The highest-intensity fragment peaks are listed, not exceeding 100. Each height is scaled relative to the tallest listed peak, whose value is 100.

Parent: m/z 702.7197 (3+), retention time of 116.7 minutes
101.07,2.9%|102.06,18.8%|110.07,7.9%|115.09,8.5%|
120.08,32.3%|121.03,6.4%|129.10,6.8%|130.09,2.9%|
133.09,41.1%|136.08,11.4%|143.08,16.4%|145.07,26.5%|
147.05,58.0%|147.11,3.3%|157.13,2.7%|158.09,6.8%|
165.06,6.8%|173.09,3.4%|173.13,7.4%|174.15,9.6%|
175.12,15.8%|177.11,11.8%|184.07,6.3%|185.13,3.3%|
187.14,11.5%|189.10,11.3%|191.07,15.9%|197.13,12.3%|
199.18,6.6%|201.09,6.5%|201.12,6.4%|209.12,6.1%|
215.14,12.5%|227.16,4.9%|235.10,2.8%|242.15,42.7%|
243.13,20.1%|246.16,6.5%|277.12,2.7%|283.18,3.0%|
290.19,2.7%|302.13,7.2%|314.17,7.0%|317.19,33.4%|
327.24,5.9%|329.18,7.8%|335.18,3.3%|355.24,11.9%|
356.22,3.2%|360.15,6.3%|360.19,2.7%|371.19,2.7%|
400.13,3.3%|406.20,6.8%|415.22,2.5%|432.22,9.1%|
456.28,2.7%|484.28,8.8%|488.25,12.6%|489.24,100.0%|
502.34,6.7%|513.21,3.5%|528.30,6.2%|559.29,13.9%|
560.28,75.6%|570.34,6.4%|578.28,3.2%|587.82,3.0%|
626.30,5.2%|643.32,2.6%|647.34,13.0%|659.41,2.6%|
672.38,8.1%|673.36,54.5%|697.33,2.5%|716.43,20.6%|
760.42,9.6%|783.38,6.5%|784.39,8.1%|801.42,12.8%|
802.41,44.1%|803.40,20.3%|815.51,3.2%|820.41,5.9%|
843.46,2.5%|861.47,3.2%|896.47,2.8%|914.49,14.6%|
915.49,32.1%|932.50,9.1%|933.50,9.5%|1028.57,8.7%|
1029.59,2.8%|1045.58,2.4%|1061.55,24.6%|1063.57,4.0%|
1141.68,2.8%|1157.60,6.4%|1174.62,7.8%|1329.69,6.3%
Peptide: [Carbamidomethyl]-QAC[Carbamidomethyl]ILASIFETVGSALLGAK
How sure: speculative
Identified fragments: 101.07 Imm-Q, 102.06 Imm-E, 120.08 Imm-F, 129.10 y1-H2O, 130.09 y1-NH3, 147.11 y1, 158.09 a1, 201.12 y2-NH3, 400.13 b3-NH3, 513.21 b4-NH3, 587.82 y12-H2O++, 626.30 b5-NH3, 643.32 b5, 659.41 y7, 697.33 b6-NH3, 716.43 y8, 783.38 b7-H2O, 815.51 y9, 896.47 b8-H2O, 914.49 b8, 1028.57 y11-NH3, 1045.58 y11, 1061.55 b9

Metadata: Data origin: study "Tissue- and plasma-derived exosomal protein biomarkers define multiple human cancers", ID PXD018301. The study's record names Homo sapiens and Mus musculus. Experimental condition: strain: 4T1 (breast cancer cell line); material: exosomes from cell culture supernatant; extract: sequential ultracentrifugation, tryptic digest. Peptides were generated by digestion with trypsin. MS/MS fragmentation: HCD.